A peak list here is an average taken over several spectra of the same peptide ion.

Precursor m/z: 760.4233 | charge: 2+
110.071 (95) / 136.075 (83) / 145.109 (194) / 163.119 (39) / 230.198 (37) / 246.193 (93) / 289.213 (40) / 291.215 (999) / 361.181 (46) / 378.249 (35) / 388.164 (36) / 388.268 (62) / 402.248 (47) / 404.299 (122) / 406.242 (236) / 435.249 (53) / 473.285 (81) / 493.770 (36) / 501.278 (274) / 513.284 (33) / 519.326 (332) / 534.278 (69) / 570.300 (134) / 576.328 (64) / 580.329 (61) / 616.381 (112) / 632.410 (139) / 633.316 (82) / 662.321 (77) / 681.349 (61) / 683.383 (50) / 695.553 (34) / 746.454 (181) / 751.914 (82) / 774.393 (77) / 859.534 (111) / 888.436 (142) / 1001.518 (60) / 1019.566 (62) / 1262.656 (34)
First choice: (+144.10)-INEC(+57.02)LNLLDK(+144.10)
Certainty: very high
Alternative assignments: none
Elemental formula: C60[13C]6H114N16[15N]2O20S | Bond coverage: 8 of 9 | Order not shown by the fragments: N2-E3
Ions assigned: 145.109 -> tag ion, 230.198 -> a1, 291.215 -> y1, 388.164 -> internal-C(+57.02)LN, 406.242 -> y2, 473.285 -> a3, 501.278 -> b3, 519.326 -> y3, 632.410 -> y4, 746.454 -> y5, 751.914 -> parent-NH3(2+), 774.393 -> b5, 859.534 -> y6, 888.436 -> b6, 1001.518 -> b7, 1019.566 -> y7, 1262.656 -> y9

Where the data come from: The sample was obtained from Plasmodium falciparum. The spectra were recorded with HCD fragmentation.